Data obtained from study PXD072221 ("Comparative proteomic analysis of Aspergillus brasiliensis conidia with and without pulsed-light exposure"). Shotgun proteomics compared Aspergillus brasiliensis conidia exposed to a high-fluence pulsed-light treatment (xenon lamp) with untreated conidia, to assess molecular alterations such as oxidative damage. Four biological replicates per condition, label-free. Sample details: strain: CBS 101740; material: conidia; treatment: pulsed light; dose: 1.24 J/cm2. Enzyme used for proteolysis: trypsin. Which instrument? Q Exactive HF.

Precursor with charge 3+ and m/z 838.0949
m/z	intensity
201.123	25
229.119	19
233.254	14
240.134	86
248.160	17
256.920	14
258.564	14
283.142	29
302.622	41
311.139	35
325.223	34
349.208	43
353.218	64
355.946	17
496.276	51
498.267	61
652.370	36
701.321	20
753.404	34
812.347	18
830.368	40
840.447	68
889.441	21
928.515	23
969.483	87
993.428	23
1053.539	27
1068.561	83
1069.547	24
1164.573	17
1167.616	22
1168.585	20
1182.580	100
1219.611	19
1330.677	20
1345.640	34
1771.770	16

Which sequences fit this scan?
PAAIPWSTTGAEYVVESTGVFTTK, 0.99

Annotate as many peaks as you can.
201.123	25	internal-VE-CO
229.119	19	internal-VE
233.254	14	none
240.134	86	b3
248.160	17	y2
256.920	14	none
258.564	14	none
283.142	29	none
302.622	41	none
311.139	35	none
325.223	34	a4
349.208	43	y3
353.218	64	b4
355.946	17	none
496.276	51	y4
498.267	61	none
652.370	36	y6
701.321	20	none
753.404	34	y7
812.347	18	none
830.368	40	none
840.447	68	y8
889.441	21	none
928.515	23	none
969.483	87	y9
993.428	23	none
1053.539	27	b11
1068.561	83	y10
1069.547	24	none
1164.573	17	b12-H2O
1167.616	22	y11
1168.585	20	none
1182.580	100	b12
1219.611	19	none
1330.677	20	y12
1345.640	34	b13
1771.770	16	none

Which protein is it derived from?
Glyceraldehyde-3-phosphate dehydrogenase (ASPBRDRAFT_196232, A0A1L9UKG1), residues 81 to 104.

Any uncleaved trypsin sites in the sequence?
It has none.